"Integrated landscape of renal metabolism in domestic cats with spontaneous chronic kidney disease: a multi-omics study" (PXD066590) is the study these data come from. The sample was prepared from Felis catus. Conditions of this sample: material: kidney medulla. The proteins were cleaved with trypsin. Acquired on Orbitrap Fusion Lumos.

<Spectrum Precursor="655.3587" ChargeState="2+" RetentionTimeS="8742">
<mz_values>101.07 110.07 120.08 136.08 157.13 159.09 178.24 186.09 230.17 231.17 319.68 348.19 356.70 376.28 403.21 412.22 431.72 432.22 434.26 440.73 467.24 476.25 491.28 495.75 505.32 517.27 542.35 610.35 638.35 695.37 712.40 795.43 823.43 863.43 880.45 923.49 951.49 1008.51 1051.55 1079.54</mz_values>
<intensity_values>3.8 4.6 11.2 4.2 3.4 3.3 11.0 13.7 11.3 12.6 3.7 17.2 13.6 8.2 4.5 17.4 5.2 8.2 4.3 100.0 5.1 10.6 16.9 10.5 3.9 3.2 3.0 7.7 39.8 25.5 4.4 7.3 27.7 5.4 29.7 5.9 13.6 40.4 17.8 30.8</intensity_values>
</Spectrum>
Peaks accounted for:
- 231.17: y2 +LV
- 434.26: b2 +[TMT6plex]-GF
- 491.28: b3 +G
- 638.35: b4 +F
- 695.37: b5 +G
- 823.43: b6 +Q
- 880.45: b7 +G
- 951.49: b8 +A
- 1008.51: b9 +G
- 1079.54: b10 +A
- 863.43: b7-NH3
- 610.35: a4
- 795.43: a6
- 923.49: a8
- 1051.55: a10
- 186.09: int GQ
- 101.07: imm. Q
- 120.08: imm. F
- 230.17: tag ion
Proposed sequence: [TMT6plex]-GFGFGQGAGALV - firm
PTMs: a TMT 6/10/11-plex tag on the N-terminus; Molecular formula: C58[13C]4H93N14[15N]O16; Monoisotopic mass: 1308.7029 Da; Explained intensity: 57%; Cleavages seen: 9 of 11; Protein match: Cysteine and glycine-rich protein 1 (CSRP1, A0ABI7W8H2); Residues: 233-244; Organism: Felis catus; Measured neutral mass: 1308.703 Da; Peptide ends: one end was not made by the enzyme; Stretches of unproven order: G1-F2, L11-V12